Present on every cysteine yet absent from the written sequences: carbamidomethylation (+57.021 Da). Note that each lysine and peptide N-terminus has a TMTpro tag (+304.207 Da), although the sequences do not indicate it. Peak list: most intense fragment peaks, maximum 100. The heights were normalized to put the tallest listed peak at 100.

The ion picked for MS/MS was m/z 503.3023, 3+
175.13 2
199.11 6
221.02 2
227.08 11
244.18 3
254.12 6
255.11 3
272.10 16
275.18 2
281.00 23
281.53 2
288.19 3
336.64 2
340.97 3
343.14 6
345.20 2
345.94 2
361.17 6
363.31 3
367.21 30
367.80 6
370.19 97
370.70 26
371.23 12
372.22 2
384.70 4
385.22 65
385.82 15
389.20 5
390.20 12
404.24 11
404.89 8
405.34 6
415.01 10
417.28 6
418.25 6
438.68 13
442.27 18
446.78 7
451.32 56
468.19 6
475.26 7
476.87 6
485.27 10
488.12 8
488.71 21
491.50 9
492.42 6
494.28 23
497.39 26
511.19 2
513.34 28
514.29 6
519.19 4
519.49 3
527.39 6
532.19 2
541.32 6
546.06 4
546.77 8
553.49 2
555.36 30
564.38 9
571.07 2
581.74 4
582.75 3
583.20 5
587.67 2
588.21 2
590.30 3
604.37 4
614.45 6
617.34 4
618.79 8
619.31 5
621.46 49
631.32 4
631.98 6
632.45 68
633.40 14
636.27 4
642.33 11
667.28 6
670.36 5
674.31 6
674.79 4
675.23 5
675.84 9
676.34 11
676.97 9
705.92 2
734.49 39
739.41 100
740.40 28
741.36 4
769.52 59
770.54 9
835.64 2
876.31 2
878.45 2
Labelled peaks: y1 (175.13) | y2-18 (254.12) | y2 (272.10) | y3 (343.14) | y7^2+ (370.19) | b4^2+ (385.22) | b1 (418.25) | y8^2+ (438.68) | parent-18^3+ (497.39) | y5 (513.34) | y5 isotope (514.29) | b3-18 (614.45) | b3 (632.45) | b3 isotope (633.40) | y6 (642.33) | y7 (739.41) | y7 isotope (740.40) | b4 (769.52) | b4 isotope (770.54)
Plausible peptides:
* LTLHPEGLAPR [99%]
Theoretical neutral mass: 1506.8843 Da
Error: +0.5 ppm
Intensity explained: 45%
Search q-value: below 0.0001
Protein: Transcriptional regulator, Cro/CI family (KY5_6882c, A0A291QJA9)
Position in protein: 160-170
Organism: Streptomyces formicae
Measured neutral mass: 1506.885 Da
Order taken from the database: T2-L3, G7-L8

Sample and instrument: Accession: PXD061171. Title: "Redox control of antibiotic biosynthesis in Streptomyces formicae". Sample from Streptomyces formicae. The sample: material: whole-cell biomass; medium: SFM agar; time: 5 days growth. Protein cleavage by trypsin. The measurements used Orbitrap Eclipse as the mass spectrometer and CID for fragmentation. Expect fragment mass errors of up to 0.5 m/z.